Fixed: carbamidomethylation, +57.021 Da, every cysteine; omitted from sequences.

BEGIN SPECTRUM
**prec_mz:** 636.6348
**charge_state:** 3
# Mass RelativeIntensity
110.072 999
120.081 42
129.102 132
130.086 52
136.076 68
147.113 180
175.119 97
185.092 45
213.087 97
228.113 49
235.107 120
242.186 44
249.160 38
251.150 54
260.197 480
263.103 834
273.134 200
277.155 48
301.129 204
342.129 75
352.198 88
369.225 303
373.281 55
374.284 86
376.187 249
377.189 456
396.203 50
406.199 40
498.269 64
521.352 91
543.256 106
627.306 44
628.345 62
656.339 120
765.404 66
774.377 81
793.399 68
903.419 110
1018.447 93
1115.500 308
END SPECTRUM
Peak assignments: 175.119 = y1, 369.225 = y3, 498.269 = y4, 627.306 = y5, 774.377 = y6, 903.419 = y7, 1018.447 = y8, 1115.500 = y9, 301.129 = b2, 543.256 = b4, 656.339 = b5, 793.399 = b6, 352.198 = y3-NH3, 396.203 = b3-H2O, 273.134 = a2, 628.345 = a5, 765.404 = a6, 185.092 = internal-PD-CO, 213.087 = internal-PD, 249.160 = internal-YL-CO, 251.150 = internal-LH, 277.155 = internal-YL, 342.129 = internal-PDE, 406.199 = internal-YLE, 110.072 = imm H, 120.081 = imm F, 136.076 = imm Y
Candidates:
* HYLELHPDEFEEPPR | confident, 99%
Calculated monoisotopic mass: 1906.8850 Da
Intensity explained: 56%
Backbone bonds with an ion: 11 of 14
From protein: NADH dehydrogenase [ubiquinone] 1 subunit C2 (LOC118265258, A0A2H1W081)
Protein positions: 89-103
Measured neutral mass: 1906.883 Da

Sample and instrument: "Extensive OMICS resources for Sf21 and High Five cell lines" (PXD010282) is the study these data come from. The study covers Spodoptera frugiperda and Trichoplusia ni. Recorded for this sample: strain: Sf21; material: cells; extract: tryptic peptides, high pH reversed-phase prefractionated; method: MaxQuant Andromeda peak list, HCD FTMS. The proteins underwent trypsin digestion. Peaks come from MaxQuant's processed lists, in which most multiply charged fragments are given as 1+.